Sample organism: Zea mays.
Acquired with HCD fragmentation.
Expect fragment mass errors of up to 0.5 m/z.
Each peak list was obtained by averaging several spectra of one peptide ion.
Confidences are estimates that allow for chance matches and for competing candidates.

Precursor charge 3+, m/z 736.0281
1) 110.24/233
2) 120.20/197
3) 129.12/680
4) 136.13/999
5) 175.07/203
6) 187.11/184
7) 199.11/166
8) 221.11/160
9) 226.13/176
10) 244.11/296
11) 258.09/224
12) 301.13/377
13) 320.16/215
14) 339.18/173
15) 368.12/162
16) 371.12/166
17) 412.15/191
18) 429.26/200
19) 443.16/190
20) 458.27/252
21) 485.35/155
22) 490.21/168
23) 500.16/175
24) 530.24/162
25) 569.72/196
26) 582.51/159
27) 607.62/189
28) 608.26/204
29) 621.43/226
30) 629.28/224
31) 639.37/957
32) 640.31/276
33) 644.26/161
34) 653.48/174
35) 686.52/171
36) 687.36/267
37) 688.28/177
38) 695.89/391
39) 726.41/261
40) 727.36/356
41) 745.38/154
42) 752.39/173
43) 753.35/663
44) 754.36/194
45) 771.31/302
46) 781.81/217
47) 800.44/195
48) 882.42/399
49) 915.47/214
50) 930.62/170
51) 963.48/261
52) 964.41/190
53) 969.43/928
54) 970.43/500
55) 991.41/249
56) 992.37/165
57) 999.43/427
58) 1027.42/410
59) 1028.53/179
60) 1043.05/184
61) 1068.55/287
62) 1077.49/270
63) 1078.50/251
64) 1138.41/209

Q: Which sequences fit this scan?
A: LKEGDEVYGM[+15.9949]VSENPLQGPK
Estimated probability: 99%

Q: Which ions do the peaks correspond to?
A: 129.12 is y1-H2O, 136.13 is immonium Y, 226.13 is y2-H2O, 244.11 is y2, 301.13 is y3, 320.16 is y6++, 371.12 is b3, 412.15 is y4-NH3, 429.26 is y4, 485.35 is y9++, 569.72 is b10++, 608.26 is y11++, 639.37 is y6, 640.31 is y6 13C, 644.26 is a6, 727.36 is b13++, 753.35 is y7, 771.31 is b7, 882.42 is y8, 963.48 is a9, 969.43 is y9, 970.43 is y9 13C, 991.41 is b9, 992.37 is b9 13C, 1068.55 is y10, 1138.41 is b10

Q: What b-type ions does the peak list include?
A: b3, b7, b9, b10 and b13.

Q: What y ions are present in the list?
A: y2, y3, y4, y6, y7, y8, y9, y10 and y11.

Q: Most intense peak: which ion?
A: The signal at m/z 136.13 corresponds to immonium Y, namely the immonium ion of tyrosine.